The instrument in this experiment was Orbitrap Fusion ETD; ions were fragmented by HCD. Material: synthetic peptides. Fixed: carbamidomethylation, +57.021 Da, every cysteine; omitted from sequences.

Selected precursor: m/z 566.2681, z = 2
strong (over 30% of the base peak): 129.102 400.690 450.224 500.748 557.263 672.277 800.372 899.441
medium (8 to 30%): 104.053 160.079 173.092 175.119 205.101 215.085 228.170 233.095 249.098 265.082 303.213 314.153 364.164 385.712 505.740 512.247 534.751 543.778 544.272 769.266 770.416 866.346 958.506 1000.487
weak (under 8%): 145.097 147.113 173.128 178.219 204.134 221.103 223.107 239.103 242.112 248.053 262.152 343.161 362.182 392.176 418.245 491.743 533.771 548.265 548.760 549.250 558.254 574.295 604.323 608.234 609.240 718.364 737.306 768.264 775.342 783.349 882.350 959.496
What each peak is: y1 +R (175.12), y2 +S (262.15), y4 +SY (512.25), y5 +C (672.28), y6 +K (800.37), y6++ (400.69), y7 +V (899.44), y7++ (450.22), y8 +T (1000.49), y8++ (500.75), b2 +MT (233.10), y6-NH3 (783.35), y6-NH3++ (392.18), y8-H2O++ (491.74), b2-H2O (215.09), b3-H2O (314.15), a2 (205.10), p-H2O++ (557.26), internal VK (228.17), imm. M (104.05)
Candidate: MTVKCSYSR - 99%
PTMs: only the fixed ones; Calculated monoisotopic mass: 1130.5213 Da; Backbone bonds with an ion: 7 of 8; Residues whose order the peaks leave open: S6-Y7